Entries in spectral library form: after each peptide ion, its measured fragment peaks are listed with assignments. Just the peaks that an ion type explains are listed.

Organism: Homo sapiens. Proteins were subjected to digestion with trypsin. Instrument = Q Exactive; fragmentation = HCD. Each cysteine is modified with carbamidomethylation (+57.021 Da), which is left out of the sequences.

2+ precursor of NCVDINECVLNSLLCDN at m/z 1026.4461
133.043 : 25 [immonium C(cam)]
133.060 : 15 [y1]
231.061 : 15 [y2-NH3]
246.127 : 7 [int LC-CO]
248.089 : 13 [y2]
258.053 : 14 [b2-NH3]
274.121 : 52 [int LC]
275.080 : 69 [b2]
276.064 : 86 [int CD]
297.155 : 20 [int LNS-H2O]
315.166 : 30 [int LNS]
374.147 : 31 [b3]
389.148 : 33 [int ECV]
390.108 : 30 [y3-H2O]
391.093 : 18 [y3-NH3]
404.124 : 14 [int NEC]
408.117 : 100 [y3]
428.251 : 14 [int LNSL]
489.175 : 51 [b4]
503.194 : 8 [y4-H2O]
521.201 : 30 [y4]
602.260 : 17 [b5]
616.277 : 12 [y5-H2O]
845.351 : 8 [b7]
1104.443 : 7 [b9]
ID confidence: 99%